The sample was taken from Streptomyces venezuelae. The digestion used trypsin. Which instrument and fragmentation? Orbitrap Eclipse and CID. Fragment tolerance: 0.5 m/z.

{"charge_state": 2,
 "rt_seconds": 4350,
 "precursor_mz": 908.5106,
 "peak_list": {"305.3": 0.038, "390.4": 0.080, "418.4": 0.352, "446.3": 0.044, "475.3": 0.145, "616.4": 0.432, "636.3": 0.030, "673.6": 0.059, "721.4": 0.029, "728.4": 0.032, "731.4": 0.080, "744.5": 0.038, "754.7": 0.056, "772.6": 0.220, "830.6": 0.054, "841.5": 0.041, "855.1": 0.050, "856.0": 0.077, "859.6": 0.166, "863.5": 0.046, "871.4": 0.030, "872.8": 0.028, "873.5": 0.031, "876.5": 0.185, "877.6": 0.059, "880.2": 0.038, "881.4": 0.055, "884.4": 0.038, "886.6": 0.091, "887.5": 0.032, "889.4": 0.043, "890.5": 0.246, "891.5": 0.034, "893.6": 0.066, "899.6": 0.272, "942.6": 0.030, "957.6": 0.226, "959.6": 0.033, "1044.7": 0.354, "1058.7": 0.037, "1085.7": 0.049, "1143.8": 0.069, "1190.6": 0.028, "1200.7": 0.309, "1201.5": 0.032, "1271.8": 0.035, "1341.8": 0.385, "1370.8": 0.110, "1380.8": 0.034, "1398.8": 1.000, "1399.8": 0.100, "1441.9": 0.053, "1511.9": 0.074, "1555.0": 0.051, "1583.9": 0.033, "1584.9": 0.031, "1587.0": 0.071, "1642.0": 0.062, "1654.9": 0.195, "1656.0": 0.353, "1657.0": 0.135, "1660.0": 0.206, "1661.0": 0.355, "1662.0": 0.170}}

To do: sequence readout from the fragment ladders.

Charge 2+ and m/z 908.5106 put the neutral mass of the precursor at 1815.007 Da.

y ions, from the C-terminus, starting at water plus a proton (19.018):
y ion 446.3: +427.3 = a stretch of undetermined residues
y ion 616.4: +170.1 = possibly A + V, or G + L/I (order not shown)
y ion 731.4: +115.0 = D
y ion 957.6: +226.2 = possibly E + P, or L/I + L/I (order not shown)
y ion 1044.7: +87.1 = S
y ion 1143.8: +99.1 = V
y ion 1341.8: +198.0 = possibly P + T, or V + V (order not shown)
y ion 1398.8: +57.0 = G
Going from the last y ion to the whole peptide (MH+): 417.2 = L/I with the terminal +304.21

The b series is read from the N-terminus and starts from a proton (1.007):
b1 418.4: +417.4 = L/I with the terminal +304.21
b2 475.3: +56.9 = G
b4 673.6: +198.3 = possibly P + T, or V + V (order not shown)
b5 772.6: +99.0 = V
b6 859.6: +87.0 = S
b8 1085.7: +226.1 = possibly E + P, or L/I + L/I (order not shown)
b9 1200.7: +115.0 = D
b10 1271.8: +71.1 = A
b11 1370.8: +99.0 = V
b12 1441.9: +71.1 = A
b13 1555.0: +113.1 = L/I
b14 1642.0: +87.0 = S
MH+ - H2O - last b ion: 156.0 = R

Together the steps give [+304.2071]-LG<gap 198.3>VS<gap 226.1>DAVALSR, with each open stretch written as its mass. Mass does not tell L from I, so L stands for either.

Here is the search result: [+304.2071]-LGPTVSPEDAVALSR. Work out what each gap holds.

- PT: calculated 198.100, observed 198.3
- PE: calculated 226.095, observed 226.1
Whole peptide: calculated 1815.006 Da, measured 1815.007.

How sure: very strong
Marked peaks:
* 390.4 = a(1)
* 418.4 = b(1)
* 446.3 = y(4)
* 475.3 = b(2)
* 616.4 = y(6)
* 673.6 = b(4)
* 731.4 = y(7)
* 744.5 = a(5)
* 754.7 = b(5)-H2O
* 772.6 = b(5)
* 841.5 = b(6)-H2O
* 859.6 = b(6)
* 899.6 = precursor-H2O++
* 957.6 = y(9)
* 1044.7 = y(10)
* 1085.7 = b(8)
* 1143.8 = y(11)
* 1200.7 = b(9)
* 1271.8 = b(10)
* 1341.8 = y(13)
* 1370.8 = b(11)
* 1380.8 = y(14)-H2O
* 1398.8 = y(14)
* 1399.8 = y(14) iso1
* 1441.9 = b(12)
* 1555.0 = b(13)
* 1642.0 = b(14)